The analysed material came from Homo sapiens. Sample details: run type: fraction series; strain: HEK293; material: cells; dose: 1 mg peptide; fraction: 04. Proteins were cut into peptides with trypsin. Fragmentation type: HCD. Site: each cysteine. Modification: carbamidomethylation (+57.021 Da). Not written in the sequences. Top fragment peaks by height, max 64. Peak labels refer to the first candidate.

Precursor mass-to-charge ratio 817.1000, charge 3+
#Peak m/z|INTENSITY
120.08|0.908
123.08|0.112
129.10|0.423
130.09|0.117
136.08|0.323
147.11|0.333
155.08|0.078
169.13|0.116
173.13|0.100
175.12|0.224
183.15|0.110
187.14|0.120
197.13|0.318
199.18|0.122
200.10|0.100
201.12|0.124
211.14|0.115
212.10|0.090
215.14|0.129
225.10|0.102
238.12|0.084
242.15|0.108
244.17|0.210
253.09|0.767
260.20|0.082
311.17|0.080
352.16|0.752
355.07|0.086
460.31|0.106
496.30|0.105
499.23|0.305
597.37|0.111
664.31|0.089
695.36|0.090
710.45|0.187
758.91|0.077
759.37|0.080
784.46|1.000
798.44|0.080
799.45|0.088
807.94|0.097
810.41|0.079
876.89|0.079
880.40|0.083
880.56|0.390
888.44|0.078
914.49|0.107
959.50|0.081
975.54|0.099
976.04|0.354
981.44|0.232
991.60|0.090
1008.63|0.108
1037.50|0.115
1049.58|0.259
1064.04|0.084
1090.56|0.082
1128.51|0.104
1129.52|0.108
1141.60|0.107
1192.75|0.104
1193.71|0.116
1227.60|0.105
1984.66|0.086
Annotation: y1 = 147.11, y2 = 260.20, y3++ = 187.14, y4 = 460.31, y5 = 597.37, y6 = 710.45, y8 = 880.56, y11 = 1193.71, y18++ = 976.04, y19++ = 1049.58, b2 = 253.09, b3 = 352.16, b4 = 499.23, b6 = 695.36, b9 = 981.44, b10 = 1128.51, b12++ = 664.31, y1-H2O = 129.10, y1-NH3 = 130.09, y9-H2O = 991.60, y9-H2O++ = 496.30, a2 = 225.10, internal PV-CO = 169.13, internal SI-CO = 173.13, internal PV = 197.13, internal QA = 200.10, internal SI = 201.12, internal PVN = 311.17, immonium F = 120.08, b10 M+1 = 1129.52
Top hit: DHVFPVNDGFQALQ[+0.9840]GIIHSILK (confidence 45%); or DHVFPVNDGFQ[+0.9840]ALQGIIHSILK (confidence 35%); or DHVFPVNDGFQALQGIIHSILK via the M+1 peak (confidence 20%)
Taxon: Homo sapiens; Observed mass: 2448.278 Da